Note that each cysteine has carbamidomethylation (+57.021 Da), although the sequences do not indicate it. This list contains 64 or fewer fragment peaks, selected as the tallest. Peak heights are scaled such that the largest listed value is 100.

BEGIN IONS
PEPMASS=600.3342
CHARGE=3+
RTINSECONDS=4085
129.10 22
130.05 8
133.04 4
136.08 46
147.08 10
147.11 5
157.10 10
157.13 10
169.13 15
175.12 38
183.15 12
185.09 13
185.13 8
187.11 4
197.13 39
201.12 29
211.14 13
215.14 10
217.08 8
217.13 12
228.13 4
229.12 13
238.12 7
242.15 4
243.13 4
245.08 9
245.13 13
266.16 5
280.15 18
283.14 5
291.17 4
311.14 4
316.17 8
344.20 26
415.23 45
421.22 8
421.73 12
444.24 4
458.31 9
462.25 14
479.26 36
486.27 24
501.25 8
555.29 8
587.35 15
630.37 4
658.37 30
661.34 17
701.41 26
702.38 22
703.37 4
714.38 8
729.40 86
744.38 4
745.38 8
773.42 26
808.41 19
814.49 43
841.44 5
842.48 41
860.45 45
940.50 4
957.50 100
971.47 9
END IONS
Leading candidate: RGFTPVALPSADEALVR, probability 0.99
Modifications: none | Precursor error: +3.9 ppm | Matched intensity: 63% | Bond coverage: 11 of 16 | Protein match: Sigma-54 dependent DNA-binding response regulator (MXAN_0937, Q1DDS5) | Protein positions: 25-41
Assignments:
y1	175.12
y4	458.31
y5	587.35
y6	702.38
y7	773.42
y8	860.45
y9	957.50
y9²⁺	479.26
b4	462.25
b5²⁺	280.15
b6	658.37
b7	729.40
b8	842.48
y8-H2O²⁺	421.73
b4-H2O	444.24
a6	630.37
a7	701.41
a8	814.49
internal PS-CO	157.10
internal AL-CO	157.13
internal PV-CO	169.13
internal LP-CO	183.15
internal PS	185.09
internal AL	185.13
internal PV	197.13
internal LP	211.14
internal DE-CO	217.08
internal DE	245.08

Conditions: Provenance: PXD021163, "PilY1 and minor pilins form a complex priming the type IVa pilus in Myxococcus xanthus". The biological source of the sample is Myxococcus xanthus DK 1622. Conditions of this sample: strain: DK1622 derivative. Proteins were cut into peptides with trypsin. Instrument for these spectra: Q Exactive.